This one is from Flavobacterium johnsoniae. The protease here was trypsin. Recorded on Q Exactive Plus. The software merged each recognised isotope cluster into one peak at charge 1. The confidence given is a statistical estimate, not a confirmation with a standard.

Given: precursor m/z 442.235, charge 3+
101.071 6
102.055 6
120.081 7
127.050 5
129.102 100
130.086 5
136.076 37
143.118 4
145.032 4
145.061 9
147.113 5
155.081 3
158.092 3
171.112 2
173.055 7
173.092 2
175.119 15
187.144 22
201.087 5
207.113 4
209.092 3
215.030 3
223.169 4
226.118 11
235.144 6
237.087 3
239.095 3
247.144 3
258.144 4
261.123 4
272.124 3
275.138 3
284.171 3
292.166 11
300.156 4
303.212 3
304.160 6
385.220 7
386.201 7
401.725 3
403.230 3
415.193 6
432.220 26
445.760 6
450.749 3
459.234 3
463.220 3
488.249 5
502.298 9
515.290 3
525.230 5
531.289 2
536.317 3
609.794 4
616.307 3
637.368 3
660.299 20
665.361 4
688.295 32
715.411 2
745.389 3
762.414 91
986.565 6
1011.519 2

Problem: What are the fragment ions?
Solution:
147.113	y1 +K
403.230	y3 +QQ
502.298	y4 +V
665.361	y5 +Y
762.414	y6 +P
445.760	y7++ +K
173.055	b2 +DG
272.124	b3 +V
129.102	y1-H2O
130.086	y1-NH3
258.144	y2-NH3
385.220	y3-H2O
386.201	y3-NH3
745.389	y6-NH3
145.061	a2
488.249	internal-PYVQ
616.307	internal-PYVQQ
101.071	Q immonium
136.076	Y immonium

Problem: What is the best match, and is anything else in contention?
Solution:
- DGVYKPYVQQK - 99%